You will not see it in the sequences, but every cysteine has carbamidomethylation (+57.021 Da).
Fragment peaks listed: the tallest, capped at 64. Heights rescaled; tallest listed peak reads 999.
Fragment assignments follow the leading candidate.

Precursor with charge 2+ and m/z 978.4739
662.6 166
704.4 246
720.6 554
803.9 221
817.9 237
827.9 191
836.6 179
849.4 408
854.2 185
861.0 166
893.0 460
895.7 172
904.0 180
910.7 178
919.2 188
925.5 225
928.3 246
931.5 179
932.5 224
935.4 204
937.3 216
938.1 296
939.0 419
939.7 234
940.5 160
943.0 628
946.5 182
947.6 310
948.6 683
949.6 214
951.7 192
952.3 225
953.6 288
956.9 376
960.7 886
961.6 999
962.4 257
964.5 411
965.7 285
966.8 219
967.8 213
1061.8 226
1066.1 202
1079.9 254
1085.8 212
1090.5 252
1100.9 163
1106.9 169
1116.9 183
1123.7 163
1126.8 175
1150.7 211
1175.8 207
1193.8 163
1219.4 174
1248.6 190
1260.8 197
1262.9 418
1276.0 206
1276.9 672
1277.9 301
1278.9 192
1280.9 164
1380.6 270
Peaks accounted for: 720.6 y7; 948.6 y9 +IN[Deamidated]; 1061.8 y10 +I; 1175.8 y11 +N; 1276.9 y12 +T; 928.3 y18^2+; 895.7 b9; 662.6 b7-H2O; 949.6 y9 iso1; 1277.9 y12 iso1
Peptide: TASYGTVTNIIN[Deamidated]GGLECGK
Estimated probability: 0.30
Observed mass: 1954.933 Da

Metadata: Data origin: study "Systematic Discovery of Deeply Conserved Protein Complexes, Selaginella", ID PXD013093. Organism(s): Selaginella moellendorffii. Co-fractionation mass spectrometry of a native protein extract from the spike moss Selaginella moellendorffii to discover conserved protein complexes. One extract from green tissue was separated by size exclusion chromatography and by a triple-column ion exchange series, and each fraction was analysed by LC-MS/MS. Conditions of this sample: run type: fraction series; material: green tissue; extract: native protein extract, size exclusion chromatography; fraction: SEC fraction 33. Enzyme: trypsin. Mass spectrometer used: Orbitrap Fusion Lumos. Fragments were measured at unit resolution, so match them within 0.5 m/z.